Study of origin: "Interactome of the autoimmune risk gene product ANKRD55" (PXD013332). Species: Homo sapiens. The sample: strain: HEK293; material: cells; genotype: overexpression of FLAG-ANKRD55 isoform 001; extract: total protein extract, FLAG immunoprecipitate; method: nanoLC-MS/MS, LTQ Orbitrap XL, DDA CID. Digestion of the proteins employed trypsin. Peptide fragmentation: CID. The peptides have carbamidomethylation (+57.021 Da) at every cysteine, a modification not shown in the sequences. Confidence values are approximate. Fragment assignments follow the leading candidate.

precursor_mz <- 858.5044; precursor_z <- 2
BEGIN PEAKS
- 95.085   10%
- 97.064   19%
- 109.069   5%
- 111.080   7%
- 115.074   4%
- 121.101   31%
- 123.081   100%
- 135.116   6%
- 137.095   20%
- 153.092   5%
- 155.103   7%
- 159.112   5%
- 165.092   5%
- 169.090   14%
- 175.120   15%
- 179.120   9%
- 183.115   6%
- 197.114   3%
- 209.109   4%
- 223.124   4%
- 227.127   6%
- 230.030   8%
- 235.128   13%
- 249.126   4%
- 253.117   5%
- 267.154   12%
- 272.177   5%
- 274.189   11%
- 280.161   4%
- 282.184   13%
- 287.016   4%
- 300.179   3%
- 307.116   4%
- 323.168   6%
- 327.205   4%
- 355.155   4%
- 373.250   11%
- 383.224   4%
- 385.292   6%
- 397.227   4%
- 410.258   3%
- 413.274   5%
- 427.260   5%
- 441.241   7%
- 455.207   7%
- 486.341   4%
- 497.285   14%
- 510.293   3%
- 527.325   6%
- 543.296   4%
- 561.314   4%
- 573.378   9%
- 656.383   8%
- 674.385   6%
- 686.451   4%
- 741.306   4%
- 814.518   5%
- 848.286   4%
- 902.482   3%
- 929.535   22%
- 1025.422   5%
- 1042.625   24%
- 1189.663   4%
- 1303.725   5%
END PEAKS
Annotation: y1 at 175.12 | y2 at 274.19 | y3 at 373.25 | y4 at 486.34 | y5 at 573.38 | y6 at 686.45 | y7 at 814.52 | y8 at 929.54 | y9 at 1042.63 | y11 at 1303.73 | b4 at 413.27 | b5 at 527.33 | b6 at 674.39 | b8 at 902.48 | b2-H2O at 183.12 | b3-H2O at 282.18 | b5-NH3 at 510.29 | b6-H2O at 656.38
Potential peptides: {"ISVINFLDQLSLVVR": "99%"}
Error: -2.3 ppm
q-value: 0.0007
Species: Homo sapiens
Neutral mass: 1714.994 Da
Residues whose order the peaks leave open: I1-I4